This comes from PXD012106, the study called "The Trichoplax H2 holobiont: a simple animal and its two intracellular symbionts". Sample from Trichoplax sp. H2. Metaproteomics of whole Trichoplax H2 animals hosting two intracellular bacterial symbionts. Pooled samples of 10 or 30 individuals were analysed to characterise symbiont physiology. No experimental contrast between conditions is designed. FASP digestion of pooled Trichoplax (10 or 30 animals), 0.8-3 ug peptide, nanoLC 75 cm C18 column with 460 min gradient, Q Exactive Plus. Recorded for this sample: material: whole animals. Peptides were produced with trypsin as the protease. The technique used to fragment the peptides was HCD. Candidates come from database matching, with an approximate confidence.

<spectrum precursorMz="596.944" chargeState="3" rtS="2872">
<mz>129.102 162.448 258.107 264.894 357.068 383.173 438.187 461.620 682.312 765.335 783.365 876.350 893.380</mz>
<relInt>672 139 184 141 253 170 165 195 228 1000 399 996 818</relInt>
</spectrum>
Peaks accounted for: {"y6": 765.335, "y7": 893.380, "b6": 682.312, "b7": 783.365, "y1-H2O": 129.102, "y7-NH3": 876.350, "y7-H2O++": 438.187, "b7-H2O++": 383.173, "internal EQ": 258.107}
Proposed sequence: TSHVEQTIQC[+57.0215]QESNK
Match probability: 0.90
Modifications: carbamidomethylation on C10 | Elemental formula: C71H117N23O29S | Calculated mass: 1787.8108 Da | Explained intensity: 86% | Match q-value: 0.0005 | Source protein: Lipocalin/cytosolic fatty-acid binding domain-containing protein (TRIADDRAFT_59085, B3S4H3) | Protein positions: 42-56